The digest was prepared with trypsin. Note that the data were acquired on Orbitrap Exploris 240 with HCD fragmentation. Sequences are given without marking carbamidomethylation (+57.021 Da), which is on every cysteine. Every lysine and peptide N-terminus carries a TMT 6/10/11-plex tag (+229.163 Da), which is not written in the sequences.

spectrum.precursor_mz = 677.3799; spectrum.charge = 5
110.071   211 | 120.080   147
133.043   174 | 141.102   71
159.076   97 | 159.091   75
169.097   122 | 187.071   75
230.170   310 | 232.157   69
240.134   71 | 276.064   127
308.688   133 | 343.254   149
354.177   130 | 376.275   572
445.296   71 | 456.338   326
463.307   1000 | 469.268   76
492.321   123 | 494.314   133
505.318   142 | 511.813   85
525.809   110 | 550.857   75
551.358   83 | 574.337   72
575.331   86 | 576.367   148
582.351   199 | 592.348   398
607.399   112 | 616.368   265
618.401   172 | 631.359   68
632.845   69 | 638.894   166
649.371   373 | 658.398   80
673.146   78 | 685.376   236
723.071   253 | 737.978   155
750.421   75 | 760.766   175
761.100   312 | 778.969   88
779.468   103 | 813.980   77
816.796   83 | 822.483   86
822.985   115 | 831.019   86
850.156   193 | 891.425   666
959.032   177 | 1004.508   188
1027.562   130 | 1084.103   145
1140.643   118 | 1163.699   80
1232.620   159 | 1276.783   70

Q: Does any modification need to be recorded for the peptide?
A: No modifications to list.

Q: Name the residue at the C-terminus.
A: The residue is lysine (K).

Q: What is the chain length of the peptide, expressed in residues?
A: Its length is 24 residues.

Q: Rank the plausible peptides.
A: LICCDILDVLDKHLIPAANTGESK
Confidence: very high, 99%
Other contenders: none

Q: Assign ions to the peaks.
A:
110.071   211 H immonium | 120.080   147 n/a
133.043   174 C(cam) immonium | 141.102   71 internal-PA-CO
159.076   97 internal-TG | 159.091   75 n/a
169.097   122 internal-PA | 187.071   75 internal-GE
230.170   310 whole tag | 232.157   69 y2++
240.134   71 internal-PAA | 276.064   127 internal-CD
308.688   133 n/a | 343.254   149 b1
354.177   130 internal-PAAN | 376.275   572 y1
445.296   71 y2-H2O | 456.338   326 b2
463.307   1000 y2 | 469.268   76 n/a
492.321   123 n/a | 494.314   133 n/a
505.318   142 n/a | 511.813   85 n/a
525.809   110 n/a | 550.857   75 n/a
551.358   83 n/a | 574.337   72 y3-H2O
575.331   86 n/a | 576.367   148 n/a
582.351   199 n/a | 592.348   398 y3
607.399   112 n/a | 616.368   265 b3
618.401   172 n/a | 631.359   68 y4-H2O
632.845   69 n/a | 638.894   166 n/a
649.371   373 y4 | 658.398   80 n/a
673.146   78 n/a | 685.376   236 b13+++
723.071   253 b14+++ | 737.978   155 n/a
750.421   75 y5 | 760.766   175 b15+++
761.100   312 b15+++ isotope | 778.969   88 n/a
779.468   103 n/a | 813.980   77 n/a
816.796   83 b17+++ | 822.483   86 n/a
822.985   115 n/a | 831.019   86 n/a
850.156   193 n/a | 891.425   666 b5
959.032   177 b12++ | 1004.508   188 b6
1027.562   130 b13++ | 1084.103   145 b14++
1140.643   118 b15++ | 1163.699   80 n/a
1232.620   159 b8 | 1276.783   70 n/a

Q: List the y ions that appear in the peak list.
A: y1, y2, y3, y4 and y5.